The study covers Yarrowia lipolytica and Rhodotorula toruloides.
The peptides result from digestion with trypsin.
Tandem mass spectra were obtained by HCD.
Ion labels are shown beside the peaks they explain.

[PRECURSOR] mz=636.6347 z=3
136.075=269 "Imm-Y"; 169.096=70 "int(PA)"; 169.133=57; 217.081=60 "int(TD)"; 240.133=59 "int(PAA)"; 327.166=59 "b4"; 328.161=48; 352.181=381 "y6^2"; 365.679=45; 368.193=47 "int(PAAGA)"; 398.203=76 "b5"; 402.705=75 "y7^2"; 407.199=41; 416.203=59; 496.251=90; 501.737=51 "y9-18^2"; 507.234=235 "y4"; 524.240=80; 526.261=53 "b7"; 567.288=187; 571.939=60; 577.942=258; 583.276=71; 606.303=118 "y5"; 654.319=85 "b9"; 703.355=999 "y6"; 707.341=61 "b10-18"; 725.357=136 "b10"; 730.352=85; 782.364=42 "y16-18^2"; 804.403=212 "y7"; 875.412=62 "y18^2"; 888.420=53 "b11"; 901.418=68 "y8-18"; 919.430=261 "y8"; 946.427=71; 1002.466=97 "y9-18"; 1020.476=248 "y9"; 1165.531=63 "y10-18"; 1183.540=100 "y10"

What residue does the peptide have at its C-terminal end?
R, arginine.

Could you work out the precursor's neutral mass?
M = (m/z − 1.00728) × 3 = 1906.882 Da.

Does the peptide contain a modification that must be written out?
None.

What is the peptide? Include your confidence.
ASPAAGAGAAYTDTPVSNMR
Certainty: firm, 99%

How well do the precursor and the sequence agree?
Calc. m/z 636.6354, error -1.1 ppm.